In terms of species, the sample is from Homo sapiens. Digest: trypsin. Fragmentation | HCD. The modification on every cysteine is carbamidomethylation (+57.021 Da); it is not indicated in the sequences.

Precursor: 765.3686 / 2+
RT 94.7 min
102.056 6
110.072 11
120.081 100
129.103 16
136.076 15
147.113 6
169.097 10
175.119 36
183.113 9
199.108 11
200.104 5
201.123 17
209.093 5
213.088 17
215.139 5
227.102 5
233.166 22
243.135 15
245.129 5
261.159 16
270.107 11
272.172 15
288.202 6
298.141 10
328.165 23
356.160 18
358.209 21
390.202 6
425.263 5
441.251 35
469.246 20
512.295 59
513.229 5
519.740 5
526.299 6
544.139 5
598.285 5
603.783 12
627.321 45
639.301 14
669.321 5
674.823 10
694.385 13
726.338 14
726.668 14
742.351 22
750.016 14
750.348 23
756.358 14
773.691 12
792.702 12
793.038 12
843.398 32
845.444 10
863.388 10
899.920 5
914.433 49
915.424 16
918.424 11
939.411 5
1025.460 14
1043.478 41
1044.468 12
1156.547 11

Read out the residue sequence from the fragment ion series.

The precursor at m/z 765.3686 with charge 2+ has a neutral mass of 1528.723 Da.

Reading from the C-terminal end, the y series starts at water plus a proton (19.018):
y1 175.119: +156.101 = R
y2 288.202: +113.083 = L/I
y3 425.263: +137.061 = H
y4 512.295: +87.032 = S
y5 627.321: +115.026 = possibly D
y6 742.351: +115.030 = D
y7 843.398: +101.047 = T
y8 914.433: +71.035 = A
y9 1043.478: +129.045 = E
y10 1156.547: +113.069 = L/I
Difference between MH+ and the last y ion: 373.18 = a gap, left open

What the steps support is [373.18 Da]LEATD[115.026 Da]SHLR; they leave the rest open. Mass does not tell L from I, so L stands for either.

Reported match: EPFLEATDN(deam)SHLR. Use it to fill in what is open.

EPF weighs 373.164, for the gap of 373.18.
N(deam) weighs 115.027, for the gap of 115.026.
Calculated mass 1528.716 Da; observed 1528.723 Da.

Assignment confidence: 0.99
What each peak is: [(175.119, "y_1"), (288.202, "y_2"), (425.263, "y_3"), (512.295, "y_4"), (627.321, "y_5"), (742.351, "y_6"), (843.398, "y_7"), (914.433, "y_8"), (1043.478, "y_9"), (1156.547, "y_10"), (227.102, "b_2"), (1025.460, "y_9-H2O"), (209.093, "b_2-H2O"), (356.160, "b_3-H2O"), (469.246, "b_4-H2O"), (598.285, "b_5-H2O"), (669.321, "b_6-H2O"), (102.056, "a_1"), (199.108, "a_2"), (756.358, "p-H2O 2+"), (215.139, "internal-LE-CO"), (233.166, "internal-FL-CO"), (243.135, "internal-LE"), (245.129, "internal-PF"), (261.159, "internal-FL"), (390.202, "internal-FLE"), (110.072, "H immonium"), (120.081, "F immonium")]